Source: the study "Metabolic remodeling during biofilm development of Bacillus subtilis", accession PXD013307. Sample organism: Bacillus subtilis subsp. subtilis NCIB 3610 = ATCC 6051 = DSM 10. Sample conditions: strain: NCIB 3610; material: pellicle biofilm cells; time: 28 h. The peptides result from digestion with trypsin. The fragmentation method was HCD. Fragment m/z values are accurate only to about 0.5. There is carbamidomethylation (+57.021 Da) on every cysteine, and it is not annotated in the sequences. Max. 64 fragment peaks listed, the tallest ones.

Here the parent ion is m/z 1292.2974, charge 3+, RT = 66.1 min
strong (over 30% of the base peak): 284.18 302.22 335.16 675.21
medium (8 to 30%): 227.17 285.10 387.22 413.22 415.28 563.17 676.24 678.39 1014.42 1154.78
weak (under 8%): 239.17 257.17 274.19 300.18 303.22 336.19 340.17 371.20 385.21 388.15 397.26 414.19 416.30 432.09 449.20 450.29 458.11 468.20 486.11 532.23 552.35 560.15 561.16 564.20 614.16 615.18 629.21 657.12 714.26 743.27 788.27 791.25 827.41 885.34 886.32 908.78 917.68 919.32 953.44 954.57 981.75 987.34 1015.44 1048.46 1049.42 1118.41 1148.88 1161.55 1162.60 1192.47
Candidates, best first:
- STIIPEWFDPIEPDSWKPYINGQIEQIDIDCR 90%
Molecular formula: C176H260N42O55S
Calculated monoisotopic mass: 3873.8560 Da
Mass error: +3.7 ppm
Intensity explained: 55%
Cleavages seen: 12 of 31
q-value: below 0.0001
Source protein: Dimodular nonribosomal peptide synthase (dhbF, P45745)
Protein positions: 2321-2352
Precursor neutral mass: 3873.870 Da
Peak identities:
m/z 274.19: a3
m/z 284.18: b3-H2O
m/z 302.22: b3
m/z 335.16: y2
m/z 387.22: a4 or y6-H2O++
m/z 397.26: b4-H2O
m/z 415.28: b4
m/z 416.30: b4 isotope
m/z 432.09: y3-H2O
m/z 450.29: y3
m/z 563.17: y4
m/z 564.20: y4 isotope
m/z 678.39: y5
m/z 791.25: y6
m/z 827.41: b7
m/z 919.32: y7
m/z 981.75: y16++
m/z 1048.46: y8
m/z 1049.42: y8 isotope
m/z 1161.55: y9
m/z 1162.60: y9 isotope